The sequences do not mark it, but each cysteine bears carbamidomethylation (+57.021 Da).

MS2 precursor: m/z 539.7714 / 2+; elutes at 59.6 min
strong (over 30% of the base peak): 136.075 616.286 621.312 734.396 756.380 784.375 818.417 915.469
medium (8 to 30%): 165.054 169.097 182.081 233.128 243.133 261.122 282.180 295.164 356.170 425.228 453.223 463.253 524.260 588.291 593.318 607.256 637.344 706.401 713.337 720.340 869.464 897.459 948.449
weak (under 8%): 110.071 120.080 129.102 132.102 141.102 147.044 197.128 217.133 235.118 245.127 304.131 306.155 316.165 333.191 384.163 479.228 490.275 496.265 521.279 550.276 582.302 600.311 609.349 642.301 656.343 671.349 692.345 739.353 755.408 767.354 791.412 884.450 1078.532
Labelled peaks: 182.081 y1 +Y, 295.164 y2 +I, 463.253 y4 +PA, 600.311 y5 +H, 671.349 y6 +A, 818.417 y7 +F, 915.469 y8 +P, 261.122 b2 +YP, 479.228 b4 +FA, 616.286 b5 +H, 713.337 b6 +P, 784.375 b7 +A, 897.459 b8 +I, 233.128 a2, 588.291 a5, 756.380 a7, 869.464 a8, 1078.532 p, 141.102 PA-CO internal, 169.097 PA internal, 217.133 PF-CO internal, 235.118 HP internal, 245.127 PF internal, 282.180 PAI internal, 306.155 AHP internal, 316.165 PFA internal, 356.170 FAH internal, 453.223 PFAH internal, 550.276 PFAHP internal, 621.312 PFAHPA internal, 110.071 immonium H, 120.080 immonium F, 136.075 immonium Y
Putative IDs:
#1 YPFAHPAIY (almost certain)
Formula: C55H71N11O12; Monoisotopic mass: 1077.5284 Da; Precursor error: -0.1 ppm; Explained intensity: 74%; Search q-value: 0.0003; Protein: Guanine nucleotide exchange protein SMCR8 (SMCR8, Q8TEV9); Order taken from the database: none

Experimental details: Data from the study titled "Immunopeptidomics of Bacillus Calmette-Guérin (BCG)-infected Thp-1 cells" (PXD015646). Sample details: organism: Homo sapiens infected with Mycobacterium bovis BCG; strain: THP-1; material: macrophage-like cells (PMA-differentiated); treatment: infection with BCG-GFP; extract: HLA class I-bound peptides (W6/32 immunoprecipitation); fraction: pooled odd HPLC fractions. The peptides were not produced by a protease digestion step. Run on Orbitrap Fusion Lumos.